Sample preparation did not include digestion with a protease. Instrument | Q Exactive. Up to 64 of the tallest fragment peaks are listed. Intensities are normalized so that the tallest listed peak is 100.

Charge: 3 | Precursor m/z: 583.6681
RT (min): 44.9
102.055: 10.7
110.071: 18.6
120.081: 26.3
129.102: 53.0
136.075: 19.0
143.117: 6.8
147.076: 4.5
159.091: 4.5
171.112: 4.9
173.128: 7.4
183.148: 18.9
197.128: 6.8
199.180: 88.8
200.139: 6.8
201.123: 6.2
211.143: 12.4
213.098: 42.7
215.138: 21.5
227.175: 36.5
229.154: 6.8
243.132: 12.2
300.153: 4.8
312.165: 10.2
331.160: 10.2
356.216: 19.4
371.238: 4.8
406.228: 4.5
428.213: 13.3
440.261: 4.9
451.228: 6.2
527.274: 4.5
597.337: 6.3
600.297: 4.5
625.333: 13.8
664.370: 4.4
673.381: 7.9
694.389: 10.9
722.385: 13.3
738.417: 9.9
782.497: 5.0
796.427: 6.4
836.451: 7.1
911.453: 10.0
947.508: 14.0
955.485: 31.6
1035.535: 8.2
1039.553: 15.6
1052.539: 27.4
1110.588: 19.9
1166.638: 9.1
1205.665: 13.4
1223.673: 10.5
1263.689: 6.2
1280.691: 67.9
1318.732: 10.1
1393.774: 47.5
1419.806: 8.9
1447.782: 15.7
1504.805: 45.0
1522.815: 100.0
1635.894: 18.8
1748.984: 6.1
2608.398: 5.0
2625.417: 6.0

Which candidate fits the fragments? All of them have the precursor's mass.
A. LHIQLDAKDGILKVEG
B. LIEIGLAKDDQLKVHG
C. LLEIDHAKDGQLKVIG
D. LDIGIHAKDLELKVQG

LIEIGLAKDDQLKVHG, option B. b and y ions matched to peaks: 1 for A, 14 for B, 7 for C and 4 for D.

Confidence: confident, 99%
Peak identities:
m/z 102.055: E immonium
m/z 110.071: H immonium
m/z 143.117: int IG-CO
m/z 171.112: int IG
m/z 199.180: a2
m/z 200.139: int AK
m/z 213.098: y2
m/z 215.138: int IE-CO
m/z 227.175: b2
m/z 243.132: int IE
m/z 300.153: int EIG
m/z 312.165: y3
m/z 356.216: b3
m/z 440.261: y4
m/z 664.370: y6-NH3
m/z 796.427: y7
m/z 911.453: y8
m/z 1039.553: y9
m/z 1110.588: y10
m/z 1205.665: y11-H2O
m/z 1223.673: y11
m/z 1280.691: y12
m/z 1393.774: y13
m/z 1419.806: b13-H2O
m/z 1504.805: y14-H2O
m/z 1522.815: y14
m/z 1635.894: y15
m/z 1748.984: p